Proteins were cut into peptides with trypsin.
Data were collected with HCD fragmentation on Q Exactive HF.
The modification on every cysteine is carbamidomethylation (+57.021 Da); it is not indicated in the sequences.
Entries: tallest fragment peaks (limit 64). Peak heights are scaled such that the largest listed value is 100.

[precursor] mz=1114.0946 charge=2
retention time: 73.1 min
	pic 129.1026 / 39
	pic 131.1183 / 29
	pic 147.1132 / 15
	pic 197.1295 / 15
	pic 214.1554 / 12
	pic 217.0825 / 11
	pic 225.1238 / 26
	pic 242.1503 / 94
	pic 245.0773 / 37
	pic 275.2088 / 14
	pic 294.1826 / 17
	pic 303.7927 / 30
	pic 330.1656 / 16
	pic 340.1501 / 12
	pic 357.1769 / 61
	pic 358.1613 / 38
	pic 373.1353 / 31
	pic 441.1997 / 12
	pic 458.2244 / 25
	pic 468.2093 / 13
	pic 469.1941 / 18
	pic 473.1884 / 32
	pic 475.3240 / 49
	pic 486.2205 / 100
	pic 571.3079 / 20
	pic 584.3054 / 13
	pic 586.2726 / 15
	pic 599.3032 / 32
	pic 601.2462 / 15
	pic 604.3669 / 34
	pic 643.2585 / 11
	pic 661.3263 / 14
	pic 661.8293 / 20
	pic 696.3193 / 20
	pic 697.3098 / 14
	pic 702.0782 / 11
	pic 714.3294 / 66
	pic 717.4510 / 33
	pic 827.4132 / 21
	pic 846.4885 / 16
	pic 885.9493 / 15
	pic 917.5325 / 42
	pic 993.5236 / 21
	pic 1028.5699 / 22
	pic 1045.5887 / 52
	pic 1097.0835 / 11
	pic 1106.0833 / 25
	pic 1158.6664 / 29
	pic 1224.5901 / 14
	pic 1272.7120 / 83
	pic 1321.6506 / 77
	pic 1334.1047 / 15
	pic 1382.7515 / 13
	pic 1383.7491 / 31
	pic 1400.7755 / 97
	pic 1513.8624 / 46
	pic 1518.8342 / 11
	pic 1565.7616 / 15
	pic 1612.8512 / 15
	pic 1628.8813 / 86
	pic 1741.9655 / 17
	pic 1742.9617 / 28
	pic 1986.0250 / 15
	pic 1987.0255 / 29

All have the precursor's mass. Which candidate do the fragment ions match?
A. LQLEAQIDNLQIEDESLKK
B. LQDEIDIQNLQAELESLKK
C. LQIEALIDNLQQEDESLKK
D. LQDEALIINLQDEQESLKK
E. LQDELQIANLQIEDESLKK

B

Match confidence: 0.99
Fragment assignments:
* 486.2205 = b4
* 1400.7755 = y12
* 242.1503 = b2
* 1628.8813 = y14
* 1272.7120 = y11
* 714.3294 = b6
* 357.1769 = b3
* 1045.5887 = y9
* 475.3240 = y4
* 1513.8624 = y13
* 917.5325 = y8
* 129.1026 = y1-H2O
* 358.1613 = int DEI
* 245.0773 = int DE
* 604.3669 = y5
* 717.4510 = y6
* 473.1884 = int DEID
* 599.3032 = b5
* 373.1353 = int QDE
* 1383.7491 = y12-NH3
* 1158.6664 = y10
* 1987.0255 = y17 iso1
* 1742.9617 = y15 iso1
* 225.1238 = b2-NH3
* 458.2244 = a4
* 1028.5699 = y9-NH3
* 993.5236 = y17++
* 827.4132 = b7
* 571.3079 = a5
* 696.3193 = b6-H2O
* 469.1941 = b4-NH3
* 1741.9655 = y15
* 846.4885 = y7
* 330.1656 = int LES
* 147.1132 = y1
* 1986.0250 = y17
* 275.2088 = y2
* 697.3098 = b6-NH3
* 468.2093 = b4-H2O
* 1382.7515 = y12-H2O
* 214.1554 = a2
* 340.1501 = b3-NH3
* 217.0825 = int ES